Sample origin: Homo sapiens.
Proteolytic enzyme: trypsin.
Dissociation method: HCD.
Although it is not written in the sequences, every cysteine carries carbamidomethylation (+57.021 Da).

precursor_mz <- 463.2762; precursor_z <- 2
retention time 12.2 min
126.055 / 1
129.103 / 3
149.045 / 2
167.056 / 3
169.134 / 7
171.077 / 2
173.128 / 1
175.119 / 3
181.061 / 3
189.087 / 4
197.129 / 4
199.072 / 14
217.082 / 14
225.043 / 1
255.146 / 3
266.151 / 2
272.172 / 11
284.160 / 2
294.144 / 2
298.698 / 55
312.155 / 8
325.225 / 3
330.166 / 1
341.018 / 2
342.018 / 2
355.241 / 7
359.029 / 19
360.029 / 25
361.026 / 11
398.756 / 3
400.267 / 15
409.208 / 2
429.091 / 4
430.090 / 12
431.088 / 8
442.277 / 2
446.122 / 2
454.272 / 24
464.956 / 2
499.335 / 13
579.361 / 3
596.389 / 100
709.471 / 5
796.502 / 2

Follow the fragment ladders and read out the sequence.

Precursor neutral mass is 924.538 Da (m/z 463.2762, charge state 2+).

Take water plus a proton (19.018) as the start and read the y series from the C-terminus:
y1 175.119: +156.101 = R
y2 272.172: +97.053 = P
y3 400.267: +128.095 = K
y4 499.335: +99.068 = V
y5 596.389: +97.054 = P
y6 709.471: +113.082 = L/I
y7 796.502: +87.031 = S
Taking the last y ion from MH+ leaves 129.04 = E

b ladder (N-terminus first), start = proton (1.007):
b2 217.082: +216.075 = a gap that could be D + T, or E + S
b3 330.166: +113.084 = L/I

Calculated mass 924.539 Da; matched peptide ESLPVKPR. Telling L from I takes more than these masses.

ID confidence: 0.99
Assigned peaks: y5 596.39; y5++ 298.70; prec-H2O++ 454.27; y3 400.27; b2-H2O 199.07; b2 217.08; y4 499.34; y2 272.17; b3-H2O 312.16; y6++ 355.24; int(PV-CO) 169.13; y6 709.47; a2 189.09; int(PV) 197.13; y1 175.12; y5-NH3 579.36; int(PVK) 325.23; y7++ 398.76; y2-NH3 255.15; y7 796.50; b4-H2O 409.21; b3 330.17